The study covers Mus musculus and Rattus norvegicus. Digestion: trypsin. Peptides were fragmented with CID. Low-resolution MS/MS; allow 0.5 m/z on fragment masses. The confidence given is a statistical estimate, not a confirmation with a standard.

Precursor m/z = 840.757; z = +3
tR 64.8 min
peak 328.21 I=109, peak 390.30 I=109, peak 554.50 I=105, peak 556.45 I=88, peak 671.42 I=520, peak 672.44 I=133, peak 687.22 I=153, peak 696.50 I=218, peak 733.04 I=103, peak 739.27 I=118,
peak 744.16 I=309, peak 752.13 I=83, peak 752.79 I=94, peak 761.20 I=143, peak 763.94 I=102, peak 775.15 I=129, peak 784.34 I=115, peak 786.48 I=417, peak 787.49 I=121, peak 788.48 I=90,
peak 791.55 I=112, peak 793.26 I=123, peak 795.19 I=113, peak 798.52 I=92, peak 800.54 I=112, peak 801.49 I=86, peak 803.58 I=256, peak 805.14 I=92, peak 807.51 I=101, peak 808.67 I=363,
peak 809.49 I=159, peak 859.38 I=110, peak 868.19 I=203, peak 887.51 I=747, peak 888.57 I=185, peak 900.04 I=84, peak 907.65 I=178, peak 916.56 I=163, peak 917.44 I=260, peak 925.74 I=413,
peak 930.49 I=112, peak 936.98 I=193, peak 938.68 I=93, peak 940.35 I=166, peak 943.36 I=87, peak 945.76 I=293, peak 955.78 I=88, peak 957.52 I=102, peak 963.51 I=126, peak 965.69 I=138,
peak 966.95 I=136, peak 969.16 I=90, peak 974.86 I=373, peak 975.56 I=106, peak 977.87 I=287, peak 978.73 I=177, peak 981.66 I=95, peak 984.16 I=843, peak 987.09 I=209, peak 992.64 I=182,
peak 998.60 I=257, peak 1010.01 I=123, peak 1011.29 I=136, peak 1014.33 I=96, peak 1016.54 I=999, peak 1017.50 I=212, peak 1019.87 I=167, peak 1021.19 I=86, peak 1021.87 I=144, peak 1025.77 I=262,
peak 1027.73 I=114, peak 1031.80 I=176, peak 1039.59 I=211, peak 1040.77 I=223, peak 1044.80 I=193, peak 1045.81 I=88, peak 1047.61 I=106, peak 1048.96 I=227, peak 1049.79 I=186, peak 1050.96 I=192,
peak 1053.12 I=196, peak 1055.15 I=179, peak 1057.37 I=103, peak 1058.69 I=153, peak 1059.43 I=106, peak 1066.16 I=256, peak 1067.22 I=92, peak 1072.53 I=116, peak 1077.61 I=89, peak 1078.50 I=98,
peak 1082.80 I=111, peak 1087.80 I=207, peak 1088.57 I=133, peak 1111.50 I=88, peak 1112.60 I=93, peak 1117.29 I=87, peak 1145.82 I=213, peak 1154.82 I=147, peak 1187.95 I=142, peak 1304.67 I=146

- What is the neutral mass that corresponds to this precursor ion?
  It comes to 2519.249 Da, via (m/z − 1.00728) × 3.

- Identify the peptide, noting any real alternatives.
  LVDIIC[Carbamidomethyl]DKMSESLETDPAITAAK
Conf.: 0.99

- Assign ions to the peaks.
  b3 (328.21) | y4 (390.30) | b5 (554.50) | y7 (671.42) | y7 M+1 (672.44) | b12^2+ or b6-H2O (696.50) | b13-H2O^2+ (744.16) | b13^2+ (752.79) | y8 (786.48) | y8 M+1 (787.49) | b14-H2O^2+ (808.67) | b15^2+ (868.19) | y9 (887.51) | y9 M+1 (888.57) | b16^2+ (925.74) | b8 (957.52) | y18^2+ (984.16) | y10 (1016.54) | y10 M+1 (1017.50) | y19^2+ (1040.77) | b19^2+ (1066.16) | y21^2+ (1154.82) | b11 (1304.67)

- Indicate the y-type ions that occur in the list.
  y4, y7, y8, y9, y10, y18, y19 and y21.

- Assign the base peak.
  At m/z 1016.54: y10, corresponding to the last 10 residues (ETDPAITAAK), charge 1+.

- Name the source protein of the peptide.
  Ras-related protein Rab-3C (Rab3c, P62823, Mus musculus), residues 187 to 209 (not unique: other genes encoding it, 1).